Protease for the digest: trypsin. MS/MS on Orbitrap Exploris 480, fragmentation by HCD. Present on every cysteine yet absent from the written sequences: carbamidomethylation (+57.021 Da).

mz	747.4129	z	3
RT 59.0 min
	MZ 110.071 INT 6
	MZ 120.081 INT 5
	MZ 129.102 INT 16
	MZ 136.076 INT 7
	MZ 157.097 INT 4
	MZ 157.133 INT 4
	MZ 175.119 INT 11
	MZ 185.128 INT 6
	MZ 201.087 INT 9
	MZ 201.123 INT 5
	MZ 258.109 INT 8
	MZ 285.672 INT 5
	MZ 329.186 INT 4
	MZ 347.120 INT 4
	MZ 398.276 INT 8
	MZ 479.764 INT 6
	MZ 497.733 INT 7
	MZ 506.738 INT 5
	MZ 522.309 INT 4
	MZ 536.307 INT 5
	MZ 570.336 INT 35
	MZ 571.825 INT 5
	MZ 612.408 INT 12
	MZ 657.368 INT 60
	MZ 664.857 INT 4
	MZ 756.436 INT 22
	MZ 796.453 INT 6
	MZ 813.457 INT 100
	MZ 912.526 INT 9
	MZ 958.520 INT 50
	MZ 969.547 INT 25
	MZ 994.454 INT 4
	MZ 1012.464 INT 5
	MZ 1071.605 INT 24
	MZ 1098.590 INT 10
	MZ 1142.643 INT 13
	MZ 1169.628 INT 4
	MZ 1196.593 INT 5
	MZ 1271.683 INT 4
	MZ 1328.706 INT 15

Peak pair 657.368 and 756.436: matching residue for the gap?
The distance between the peaks is 99.068, which fits the residue mass of valine (V), 99.068.

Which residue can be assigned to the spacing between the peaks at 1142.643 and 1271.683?
Spacing 129.040 -> glutamate (E), residue mass 129.043.

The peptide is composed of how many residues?
Its length is 23 residues.

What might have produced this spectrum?
KGIVTISSGDIAEGVGVSPAQVR
Assignment confidence: secure, 99%

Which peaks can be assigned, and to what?
- 813.457: y8
- 657.368: y6
- 958.520: b10
- 570.336: y5
- 969.547: y10
- 1071.605: b11
- 756.436: y7
- 129.102: internal GV-CO
- 1328.706: b14
- 1142.643: b12
- 612.408: b6
- 175.119: y1
- 1098.590: y11
- 201.087: internal AE
- 912.526: y9
- 258.109: internal AEG
- 398.276: b4
- 185.128: internal IA
- 479.764: b10^2
- 285.672: y5^2
- 536.307: b11^2
- 571.825: b12^2
- 201.123: internal VT
- 1169.628: y12
- 1271.683: b13
- 157.097: internal GV
- 347.120: internal SSGD
- 664.857: b14^2
- 329.186: y6^2
- 157.133: internal IA-CO

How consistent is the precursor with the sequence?
Theoretical m/z = 747.4130, thus error = -0.2 ppm.